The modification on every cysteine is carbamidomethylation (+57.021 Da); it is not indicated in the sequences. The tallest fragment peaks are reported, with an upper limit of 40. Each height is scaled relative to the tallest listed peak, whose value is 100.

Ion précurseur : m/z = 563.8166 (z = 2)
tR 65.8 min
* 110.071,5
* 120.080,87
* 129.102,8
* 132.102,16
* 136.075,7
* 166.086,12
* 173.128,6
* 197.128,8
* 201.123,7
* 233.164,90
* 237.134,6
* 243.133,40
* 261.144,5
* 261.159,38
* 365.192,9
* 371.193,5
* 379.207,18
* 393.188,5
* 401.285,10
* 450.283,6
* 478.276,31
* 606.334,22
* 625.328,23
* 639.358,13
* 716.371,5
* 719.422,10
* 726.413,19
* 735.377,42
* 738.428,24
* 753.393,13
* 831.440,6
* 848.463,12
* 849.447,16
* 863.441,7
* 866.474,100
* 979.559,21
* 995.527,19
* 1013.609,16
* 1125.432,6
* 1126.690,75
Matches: {"FLLQHVQEL": "99%"}
Cleavages seen: 8 of 8
Protein: Nucleotide-binding oligomerization domain-containing protein 2 (NOD2, Q9HC29)
Location: 198-206
Labelled peaks:
m/z 132.102: y1
m/z 261.144: y2
m/z 625.328: y5
m/z 753.393: y6
m/z 979.559: y8
m/z 261.159: b2
m/z 639.358: b5
m/z 738.428: b6
m/z 995.527: b8
m/z 243.133: y2-H2O
m/z 371.193: y3-H2O
m/z 735.377: y6-H2O
m/z 233.164: a2
m/z 237.134: int(HV)
m/z 365.192: int(QHV)
m/z 379.207: int(LQH)
m/z 478.276: int(LQHV)
m/z 110.071: H immonium
m/z 120.080: F immonium

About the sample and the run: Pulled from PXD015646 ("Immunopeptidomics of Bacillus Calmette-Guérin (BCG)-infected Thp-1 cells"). Experimental condition: organism: Homo sapiens infected with Mycobacterium bovis BCG; strain: THP-1; material: macrophage-like cells (PMA-differentiated); treatment: infection with BCG-GFP; extract: HLA class I-bound peptides (W6/32 immunoprecipitation); fraction: pooled odd HPLC fractions. Was there a digestion step? No, the peptides were measured without protease treatment. Instrument = Orbitrap Fusion Lumos.